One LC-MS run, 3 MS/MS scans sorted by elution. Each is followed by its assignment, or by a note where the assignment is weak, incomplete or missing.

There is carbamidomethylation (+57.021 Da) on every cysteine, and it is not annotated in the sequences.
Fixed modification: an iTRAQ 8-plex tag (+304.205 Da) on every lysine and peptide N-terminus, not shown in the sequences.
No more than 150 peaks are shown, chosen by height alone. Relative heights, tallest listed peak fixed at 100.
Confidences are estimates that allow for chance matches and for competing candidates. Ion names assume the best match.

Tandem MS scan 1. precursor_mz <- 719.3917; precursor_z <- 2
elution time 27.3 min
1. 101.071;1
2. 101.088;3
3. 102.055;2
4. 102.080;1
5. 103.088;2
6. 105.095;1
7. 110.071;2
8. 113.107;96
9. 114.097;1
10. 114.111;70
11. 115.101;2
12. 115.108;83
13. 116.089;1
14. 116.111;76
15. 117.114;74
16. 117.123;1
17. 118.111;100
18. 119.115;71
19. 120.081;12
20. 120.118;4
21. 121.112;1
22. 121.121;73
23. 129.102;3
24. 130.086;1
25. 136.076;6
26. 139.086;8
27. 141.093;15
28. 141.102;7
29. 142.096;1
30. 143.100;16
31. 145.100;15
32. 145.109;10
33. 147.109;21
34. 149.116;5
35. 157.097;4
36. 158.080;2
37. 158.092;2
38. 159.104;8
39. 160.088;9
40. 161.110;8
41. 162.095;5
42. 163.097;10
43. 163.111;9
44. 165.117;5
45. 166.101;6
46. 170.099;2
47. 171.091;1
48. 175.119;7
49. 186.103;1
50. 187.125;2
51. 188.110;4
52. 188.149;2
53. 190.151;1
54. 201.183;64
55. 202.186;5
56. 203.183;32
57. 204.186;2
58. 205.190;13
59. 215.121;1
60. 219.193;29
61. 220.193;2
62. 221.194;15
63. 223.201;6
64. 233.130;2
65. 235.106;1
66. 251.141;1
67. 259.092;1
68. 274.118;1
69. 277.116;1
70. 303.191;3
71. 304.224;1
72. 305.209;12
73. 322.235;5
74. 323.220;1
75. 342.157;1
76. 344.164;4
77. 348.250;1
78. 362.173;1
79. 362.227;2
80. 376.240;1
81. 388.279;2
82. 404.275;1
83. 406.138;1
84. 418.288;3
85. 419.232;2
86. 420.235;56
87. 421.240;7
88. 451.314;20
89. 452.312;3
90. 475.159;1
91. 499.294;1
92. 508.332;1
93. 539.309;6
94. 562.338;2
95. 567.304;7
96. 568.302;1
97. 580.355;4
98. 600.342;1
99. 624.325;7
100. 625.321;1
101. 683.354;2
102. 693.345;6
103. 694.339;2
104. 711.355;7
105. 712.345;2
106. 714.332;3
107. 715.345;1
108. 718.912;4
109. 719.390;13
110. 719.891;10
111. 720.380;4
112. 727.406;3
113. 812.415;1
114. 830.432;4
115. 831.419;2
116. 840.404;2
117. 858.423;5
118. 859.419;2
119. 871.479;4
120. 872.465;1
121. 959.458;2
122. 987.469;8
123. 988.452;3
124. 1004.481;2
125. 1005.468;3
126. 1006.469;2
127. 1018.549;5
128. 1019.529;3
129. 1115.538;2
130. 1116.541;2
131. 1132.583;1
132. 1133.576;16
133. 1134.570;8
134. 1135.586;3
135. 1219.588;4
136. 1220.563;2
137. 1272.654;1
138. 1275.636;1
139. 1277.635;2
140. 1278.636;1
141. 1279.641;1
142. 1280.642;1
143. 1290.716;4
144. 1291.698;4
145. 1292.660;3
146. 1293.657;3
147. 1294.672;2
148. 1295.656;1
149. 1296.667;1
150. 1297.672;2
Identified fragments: 102.055 [E immonium] | 113.107 [reporter] | 114.111 [reporter] | 115.108 [reporter] | 116.111 [reporter] | 117.114 [reporter] | 118.111 [reporter] | 119.115 [reporter] | 120.118 [reporter] | 121.112 [reporter] | 121.121 [reporter] | 305.209 [cleaved tag] | 420.235 [b1] | 421.240 [b1 isotope] | 451.314 [y1] | 539.309 [a2] | 567.304 [b2] | 568.302 [b2 isotope] | 580.355 [y2] | 624.325 [b3] | 693.345 [b4-H2O] | 711.355 [b4] | 719.390 [prec 2+] | 719.891 [prec 2+ isotope] | 830.432 [a5] | 840.404 [b5-H2O] | 858.423 [b5] | 859.419 [b5 isotope] | 871.479 [y5] | 987.469 [b6] | 1018.549 [y6]
Ranking: {"DFGSFEK": "almost certain, 98%"}
Calculated monoisotopic mass: 1436.7761 Da; Mass error: -5.0 ppm; Intensity explained: 61%; Residues the ladder does not order: none

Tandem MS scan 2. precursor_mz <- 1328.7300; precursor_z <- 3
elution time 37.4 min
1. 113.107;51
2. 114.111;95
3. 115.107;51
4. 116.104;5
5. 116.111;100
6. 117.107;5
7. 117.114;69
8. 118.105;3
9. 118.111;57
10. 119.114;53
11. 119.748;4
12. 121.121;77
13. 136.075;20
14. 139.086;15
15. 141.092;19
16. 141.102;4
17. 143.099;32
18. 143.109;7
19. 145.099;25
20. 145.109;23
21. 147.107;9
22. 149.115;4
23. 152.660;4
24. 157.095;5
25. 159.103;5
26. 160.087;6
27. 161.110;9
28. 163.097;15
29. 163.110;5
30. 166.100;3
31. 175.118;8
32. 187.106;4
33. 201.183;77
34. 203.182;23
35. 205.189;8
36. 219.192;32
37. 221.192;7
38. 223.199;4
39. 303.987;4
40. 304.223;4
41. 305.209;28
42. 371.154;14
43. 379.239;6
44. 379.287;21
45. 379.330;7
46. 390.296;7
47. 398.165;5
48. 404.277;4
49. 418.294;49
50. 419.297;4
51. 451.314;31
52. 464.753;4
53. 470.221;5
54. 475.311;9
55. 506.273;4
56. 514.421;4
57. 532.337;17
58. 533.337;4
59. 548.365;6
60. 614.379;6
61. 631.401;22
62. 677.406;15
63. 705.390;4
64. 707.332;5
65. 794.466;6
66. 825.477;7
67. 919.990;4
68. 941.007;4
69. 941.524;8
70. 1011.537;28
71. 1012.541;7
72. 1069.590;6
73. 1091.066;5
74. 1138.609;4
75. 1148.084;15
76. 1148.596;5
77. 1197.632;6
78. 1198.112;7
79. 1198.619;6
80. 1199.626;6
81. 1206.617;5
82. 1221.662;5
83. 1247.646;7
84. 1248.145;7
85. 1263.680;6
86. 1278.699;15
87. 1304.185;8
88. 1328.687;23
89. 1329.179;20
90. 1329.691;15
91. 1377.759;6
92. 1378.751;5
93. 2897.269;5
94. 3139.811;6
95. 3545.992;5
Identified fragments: 113.107 [reporter] | 114.111 [reporter] | 115.107 [reporter] | 116.104 [reporter] | 116.111 [reporter] | 117.107 [reporter] | 117.114 [reporter] | 118.105 [reporter] | 118.111 [reporter] | 119.114 [reporter] | 121.121 [reporter] | 136.075 [Y immonium] | 305.209 [cleaved tag] | 390.296 [a1] | 398.165 [internal PGDQ] | 418.294 [b1] | 419.297 [b1 isotope] | 451.314 [y1] | 475.311 [b2] | 506.273 [y6 2+] | 532.337 [b3] | 533.337 [b3 isotope] | 614.379 [y2] | 631.401 [b4] | 794.466 [b5] | 941.007 [b11 2+] | 941.524 [b6] | 1011.537 [y6] | 1012.541 [y6 isotope] | 1069.590 [b7] | 1091.066 [b14 2+] | 1138.609 [b8-H2O] | 1148.084 [b15 2+] | 1197.632 [b16 2+] | 1221.662 [y8] | 1278.699 [y9] | 1377.759 [y10] | 1378.751 [y10 isotope]
Ranking: {"LGGVYFQSYKEGQDNVVIVGPLPGDQYK at M+1": "about even, 55%", "LGGVYFQSYKEGQDN(deam)VVIVGPLPGDQYK": "about even, 40%"}

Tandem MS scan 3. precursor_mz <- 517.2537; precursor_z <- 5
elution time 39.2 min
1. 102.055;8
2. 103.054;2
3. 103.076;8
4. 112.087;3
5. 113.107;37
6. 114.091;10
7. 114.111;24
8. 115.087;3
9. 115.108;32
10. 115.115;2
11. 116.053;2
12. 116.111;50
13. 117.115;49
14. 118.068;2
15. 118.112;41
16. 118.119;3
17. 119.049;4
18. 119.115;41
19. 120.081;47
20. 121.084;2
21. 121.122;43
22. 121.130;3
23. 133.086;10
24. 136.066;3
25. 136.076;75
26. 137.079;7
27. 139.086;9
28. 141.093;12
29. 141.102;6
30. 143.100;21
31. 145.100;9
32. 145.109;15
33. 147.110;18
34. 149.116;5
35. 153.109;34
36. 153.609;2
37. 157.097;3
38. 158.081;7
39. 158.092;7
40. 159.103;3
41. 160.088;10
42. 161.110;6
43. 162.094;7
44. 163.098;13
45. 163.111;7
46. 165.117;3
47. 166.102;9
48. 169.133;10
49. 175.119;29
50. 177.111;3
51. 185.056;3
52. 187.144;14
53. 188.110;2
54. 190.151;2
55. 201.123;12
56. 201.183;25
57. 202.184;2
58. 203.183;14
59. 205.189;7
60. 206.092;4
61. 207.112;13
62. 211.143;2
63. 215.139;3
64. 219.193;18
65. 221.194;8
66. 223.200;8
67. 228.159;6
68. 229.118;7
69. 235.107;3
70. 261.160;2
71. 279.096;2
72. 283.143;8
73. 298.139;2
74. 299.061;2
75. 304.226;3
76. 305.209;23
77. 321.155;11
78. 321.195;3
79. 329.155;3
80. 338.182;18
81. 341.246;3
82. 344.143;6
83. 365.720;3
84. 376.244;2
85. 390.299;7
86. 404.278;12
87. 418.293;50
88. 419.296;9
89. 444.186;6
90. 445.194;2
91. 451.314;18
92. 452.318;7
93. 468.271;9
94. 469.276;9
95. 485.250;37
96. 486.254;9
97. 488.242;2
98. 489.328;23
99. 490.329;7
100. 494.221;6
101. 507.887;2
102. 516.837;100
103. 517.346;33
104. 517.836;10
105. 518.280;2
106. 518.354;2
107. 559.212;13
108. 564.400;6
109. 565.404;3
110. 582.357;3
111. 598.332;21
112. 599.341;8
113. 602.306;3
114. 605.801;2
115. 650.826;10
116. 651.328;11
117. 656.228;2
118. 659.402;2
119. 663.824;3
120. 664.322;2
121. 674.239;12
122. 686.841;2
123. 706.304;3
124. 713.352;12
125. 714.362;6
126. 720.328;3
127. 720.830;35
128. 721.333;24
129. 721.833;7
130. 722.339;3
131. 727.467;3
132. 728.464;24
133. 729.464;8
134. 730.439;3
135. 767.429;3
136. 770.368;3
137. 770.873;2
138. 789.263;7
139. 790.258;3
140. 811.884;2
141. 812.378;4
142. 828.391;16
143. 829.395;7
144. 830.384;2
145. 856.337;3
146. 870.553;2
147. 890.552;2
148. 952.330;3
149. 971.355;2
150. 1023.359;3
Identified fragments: 112.087 [R-NH3 immonium] | 113.107 [reporter] | 114.111 [reporter] | 115.108 [reporter] | 115.115 [reporter] | 116.111 [reporter] | 117.115 [reporter] | 118.112 [reporter] | 118.119 [reporter] | 119.115 [reporter] | 121.122 [reporter] | 136.076 [Y immonium] | 137.079 [Y immonium isotope] | 158.092 [y1-NH3] | 175.119 [y1] | 321.155 [y2-NH3] | 329.155 [internal DGR] | 338.182 [y2] | 344.143 [internal IDD] | 390.299 [a1] | 418.293 [b1] | 419.296 [b1 isotope] | 444.186 [internal DDGR] | 445.194 [internal TIDD] | 485.250 [y3] | 486.254 [y3 isotope] | 489.328 [b2] | 490.329 [b2 isotope] | 598.332 [y4] | 599.341 [y4 isotope] | 605.801 [b8 2+] | 713.352 [y5] | 714.362 [y5 isotope] | 720.830 [b10 2+] | 721.333 [b10 2+ isotope] | 721.833 [b10 2+ 2nd isotope] | 722.339 [b10 2+ 3rd isotope] | 767.429 [b4] | 770.368 [b11 2+] | 770.873 [b11 2+ isotope] | 811.884 [b12-H2O 2+] | 812.378 [b12-NH3 2+] | 828.391 [y6] | 829.395 [y6 isotope]
Ranking: {"LAYDDGRDN(deam)DVTIDDLFYR at M+1": "highly likely, 90%"}
Calculated monoisotopic mass: 2580.2287 Da; Intensity explained: 47%; Residues the ladder does not order: Y3-D4, D5-D8, N9-D10, T12-I13

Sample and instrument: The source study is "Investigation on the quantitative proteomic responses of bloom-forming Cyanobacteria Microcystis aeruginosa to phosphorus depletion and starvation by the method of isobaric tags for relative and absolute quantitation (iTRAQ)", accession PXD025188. Species sampled: Microcystis aeruginosa. The study asks how phosphorus limitation changes the proteome of the bloom-forming cyanobacterium Microcystis aeruginosa FACHB-905 and its microcystin production. Cultures were grown for 7 days at 5.4, 0.054 or 0 mg/L phosphorus, and biological replicates were combined in one 8-plex iTRAQ experiment. The runs are the 15 SCX fractions of that single labelled mixture. Sample conditions: strain: FACHB-905; material: cells; medium: BG-11 with varied phosphorus; time: 7 days; mixed conditions: phosphorus 5.4 mg/L (2 replicates), 0.054 mg/L (3 replicates), 0 mg/L (3 replicates); fraction: SCX fraction 9. The digest was prepared with trypsin. Recorded with HCD fragmentation (instrument: Q Exactive HF).